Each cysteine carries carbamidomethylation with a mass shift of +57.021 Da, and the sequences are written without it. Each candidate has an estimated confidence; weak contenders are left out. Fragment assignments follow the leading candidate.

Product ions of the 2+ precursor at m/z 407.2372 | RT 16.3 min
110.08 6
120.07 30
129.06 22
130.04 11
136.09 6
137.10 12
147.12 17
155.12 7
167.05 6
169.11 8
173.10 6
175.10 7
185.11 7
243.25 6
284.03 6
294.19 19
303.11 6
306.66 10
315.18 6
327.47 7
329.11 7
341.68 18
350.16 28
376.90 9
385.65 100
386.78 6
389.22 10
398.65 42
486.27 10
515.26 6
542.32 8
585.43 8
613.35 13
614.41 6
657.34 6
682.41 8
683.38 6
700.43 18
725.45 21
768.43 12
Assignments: 175.10 -> y1 +R, 329.11 -> y3 +GP, 315.18 -> y6++ +RGS, 700.43 -> y7 +A, 185.11 -> b2 +LA, 542.32 -> b6, 682.41 -> y7-H2O, 167.05 -> b2-H2O, 398.65 -> parent-H2O++
Peptide: LARGSGPR (confidence 95%)
Modifications: none
Formula: C33H60N14O10
Monoisotopic mass: 812.4617 Da
Explained intensity: 20%
Bonds covered: 5 of 7
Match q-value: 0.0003
Protein: TOG array regulator of axonemal microtubules protein 2 (TOGARAM2, Q6ZUX3)
Location: 278-285
Organism: Homo sapiens
Precursor neutral mass: 812.460 Da

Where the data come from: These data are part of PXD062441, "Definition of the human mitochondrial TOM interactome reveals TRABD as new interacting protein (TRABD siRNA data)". Sample from Homo sapiens. Experimental condition: strain: HEK293 Flp-In T-REx; material: whole cell lysate; medium: SILAC DMEM high glucose with 10% dialyzed FBS; time: 72 h after siRNA transfection; silac mix: TRABD siRNA versus non-targeting siRNA. The sample was digested using trypsin. Fragmentation: HCD; instrument: Orbitrap Ascend. Expect fragment mass errors of up to 0.5 m/z.